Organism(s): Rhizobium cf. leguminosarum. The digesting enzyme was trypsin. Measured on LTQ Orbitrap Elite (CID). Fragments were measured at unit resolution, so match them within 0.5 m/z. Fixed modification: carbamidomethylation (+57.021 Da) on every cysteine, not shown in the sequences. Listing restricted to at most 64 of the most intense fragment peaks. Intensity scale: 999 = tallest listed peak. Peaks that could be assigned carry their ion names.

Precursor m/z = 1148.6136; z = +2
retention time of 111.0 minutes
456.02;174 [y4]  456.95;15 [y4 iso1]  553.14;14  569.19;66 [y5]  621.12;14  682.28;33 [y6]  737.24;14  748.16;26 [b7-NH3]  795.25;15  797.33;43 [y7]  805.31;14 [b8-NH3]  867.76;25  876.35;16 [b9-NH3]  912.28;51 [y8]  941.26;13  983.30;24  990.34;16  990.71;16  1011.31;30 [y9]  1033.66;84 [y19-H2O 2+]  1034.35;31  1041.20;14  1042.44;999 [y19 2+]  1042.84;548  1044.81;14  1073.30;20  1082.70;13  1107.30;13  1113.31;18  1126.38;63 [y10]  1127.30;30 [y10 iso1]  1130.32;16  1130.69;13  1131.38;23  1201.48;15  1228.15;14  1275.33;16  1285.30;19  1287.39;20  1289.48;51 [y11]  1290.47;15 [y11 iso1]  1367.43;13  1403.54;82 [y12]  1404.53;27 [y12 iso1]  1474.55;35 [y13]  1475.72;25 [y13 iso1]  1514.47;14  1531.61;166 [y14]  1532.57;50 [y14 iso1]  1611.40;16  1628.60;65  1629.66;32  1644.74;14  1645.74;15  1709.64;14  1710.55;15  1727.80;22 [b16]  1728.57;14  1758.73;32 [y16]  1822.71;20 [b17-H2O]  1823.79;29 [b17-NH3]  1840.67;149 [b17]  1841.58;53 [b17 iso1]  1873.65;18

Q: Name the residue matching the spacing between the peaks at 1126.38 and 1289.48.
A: The spacing of 163.10 matches tyrosine (Y), whose residue mass is 163.06.

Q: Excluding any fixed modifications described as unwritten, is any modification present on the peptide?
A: No, none.

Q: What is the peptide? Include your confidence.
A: LVPLDNLGANYDVDDLLPAIR - 99%

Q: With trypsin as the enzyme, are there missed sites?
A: None.

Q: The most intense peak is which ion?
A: The ion y19 2+ accounts for m/z 1042.44: the last 19 residues (PLDNLGANYDVDDLLPAIR), charge 2+.